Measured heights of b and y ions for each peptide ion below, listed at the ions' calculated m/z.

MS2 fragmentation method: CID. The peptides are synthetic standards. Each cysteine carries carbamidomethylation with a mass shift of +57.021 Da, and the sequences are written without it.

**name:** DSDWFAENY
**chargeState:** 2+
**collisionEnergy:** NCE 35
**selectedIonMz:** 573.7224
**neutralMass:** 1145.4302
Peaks
965.364  100 [b8]
496.204  80 [y4]
651.241  52 [b5]
182.081  51 [y1]
722.278  43 [b6]
851.321  41 [b7]
643.272  37 [y5]
504.173  34 [b4]
425.167  29 [y3]
296.124  26 [y2]
829.352  21 [y6]
318.093  8 [b3]
203.066  4 [b2]
944.378  4 [y7]
1031.411  1 [y8]
$$$$

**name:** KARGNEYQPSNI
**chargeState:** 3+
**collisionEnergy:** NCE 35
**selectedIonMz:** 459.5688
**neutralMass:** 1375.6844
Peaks
623.302  100 [b11²⁺]
474.238  14 [b8²⁺]
566.281  13 [b10²⁺]
410.209  13 [b7²⁺]
430.230  5 [y4]
246.145  4 [y2]
522.765  1 [b9²⁺]
413.262  1 [b4]
132.102  1 [y1]
200.139  1 [b2]
558.288  1 [y5]
333.177  1 [y3]
328.677  1 [b6²⁺]
819.411  1 [b7]
947.469  1 [b8]
527.305  1 [b5]
656.347  1 [b6]
356.240  1 [b3]
721.352  1 [y6]
264.156  1 [b5²⁺]
850.394  1 [y7]
$$$$

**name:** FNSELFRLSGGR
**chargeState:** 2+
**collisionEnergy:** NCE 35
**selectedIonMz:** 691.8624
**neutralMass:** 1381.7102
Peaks
453.269  100 [y8²⁺]
489.278  93 [y5]
894.447  55 [b7]
1208.606  43 [b11]
376.194  41 [y4]
262.119  35 [b2]
561.307  35 [y10²⁺]
618.328  29 [y11²⁺]
1094.563  25 [b9]
1007.531  24 [b8]
289.162  21 [y3]
517.791  18 [y9²⁺]
478.193  11 [b4]
349.151  11 [b3]
396.727  10 [y7²⁺]
792.448  10 [y7]
645.379  10 [y6]
1235.649  8 [y11]
591.277  7 [b5]
738.346  6 [b6]
1151.584  6 [b10]
905.532  6 [y8]
232.140  5 [y2]
323.193  5 [y6²⁺]
1034.574  4 [y9]
576.296  4 [b10²⁺]
1121.606  3 [y10]
504.269  3 [b8²⁺]
$$$$

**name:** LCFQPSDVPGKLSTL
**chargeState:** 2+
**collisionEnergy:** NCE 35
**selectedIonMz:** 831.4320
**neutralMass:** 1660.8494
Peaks
715.361  100 [b13²⁺]
715.435  100 [y7]
1113.615  75 [y11]
947.429  52 [b8]
549.249  14 [b4]
814.503  13 [y8]
929.530  13 [y9]
765.885  10 [b14²⁺]
274.122  10 [b2]
1388.742  8 [y13]
1342.682  7 [b12]
421.190  6 [b3]
671.845  5 [b12²⁺]
848.361  5 [b7]
1229.598  4 [b11]
618.382  3 [y6]
1241.674  3 [y12]
694.875  3 [y13²⁺]
774.890  3 [y14²⁺]
1016.562  3 [y10]
1429.714  3 [b13]
557.311  2 [y11²⁺]
561.361  2 [y5]
733.334  1 [b6]
1044.482  1 [b9]
621.340  1 [y12²⁺]
646.302  1 [b5]
1101.503  1 [b10]
615.303  1 [b11²⁺]
320.182  1 [y3]
433.266  1 [y4]
465.269  1 [y9²⁺]
358.221  1 [y7²⁺]
233.150  1 [y2]
1548.773  1 [y14]
1530.762  1 [b14]
$$$$

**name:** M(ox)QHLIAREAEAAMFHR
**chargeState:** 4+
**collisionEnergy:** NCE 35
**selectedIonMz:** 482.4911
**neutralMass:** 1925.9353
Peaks
669.335  100 [b12²⁺]
633.817  76 [b11²⁺]
466.724  75 [y8²⁺]
459.246  59 [y3]
551.288  49 [y14³⁺]
590.287  30 [y4]
598.298  29 [b10²⁺]
467.907  23 [y12³⁺]
312.178  19 [y2]
295.647  17 [y4²⁺]
433.737  11 [b7²⁺]
505.601  10 [y13³⁺]
175.119  9 [y1]
399.201  9 [b10³⁺]
230.127  9 [y3²⁺]
331.166  9 [y5²⁺]
661.324  8 [y5]
584.948  8 [b15³⁺]
431.205  8 [y7²⁺]
422.880  7 [b11³⁺]
639.328  6 [b5]
430.212  6 [y11³⁺]
808.390  6 [b14²⁺]
734.855  5 [b13²⁺]
609.296  5 [y10²⁺]
366.684  5 [y6²⁺]
354.499  5 [y9³⁺]
406.533  5 [y10³⁺]
526.244  4 [b4]
533.777  3 [b9²⁺]
701.356  3 [y12²⁺]
531.245  3 [y9²⁺]
276.101  3 [b2]
644.814  3 [y11²⁺]
413.160  2 [b3]
244.792  2 [y6³⁺]
356.187  2 [b9³⁺]
156.593  2 [y2²⁺]
539.262  2 [b14³⁺]
320.168  2 [b5²⁺]
732.361  2 [y6]
866.466  2 [b7]
757.898  1 [y13²⁺]
197.434  1 [y4³⁺]
490.239  1 [b13³⁺]
498.258  1 [b8²⁺]
710.365  1 [b6]
311.485  1 [y8³⁺]
826.428  1 [y14²⁺]
861.404  1 [y7]
995.509  1 [b8]
221.113  1 [y5³⁺]
207.084  1 [b3²⁺]
1266.626  1 [b11]
932.441  1 [y8]
1066.546  1 [b9]
1337.663  1 [b12]
$$$$

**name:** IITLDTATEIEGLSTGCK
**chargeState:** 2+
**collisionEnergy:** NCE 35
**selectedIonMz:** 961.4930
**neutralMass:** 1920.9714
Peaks
722.350  100 [y7]
552.245  81 [y5]
851.393  74 [y8]
1194.567  63 [y11]
1370.741  38 [b13]
1093.519  37 [y10]
1200.636  31 [b11]
1265.604  27 [y12]
465.213  24 [y4]
1366.652  23 [y13]
1071.593  20 [b10]
1481.679  17 [y14]
848.409  16 [y16²⁺]
665.329  14 [y6]
728.419  12 [b7]
1257.657  11 [b12]
364.165  10 [y3]
829.467  9 [b8]
556.334  8 [b5]
1457.773  8 [b14]
1695.811  7 [y16]
657.382  6 [b6]
1594.763  5 [y15]
797.885  5 [y15²⁺]
441.307  4 [b4]
328.223  4 [b3]
1775.873  3 [b17]
964.477  3 [y9]
307.143  3 [y2]
1558.821  2 [b15]
741.343  1 [y14²⁺]
1615.843  1 [b16]
633.306  1 [y12²⁺]
547.263  1 [y10²⁺]
958.509  1 [b9]
1808.895  1 [y17]
$$$$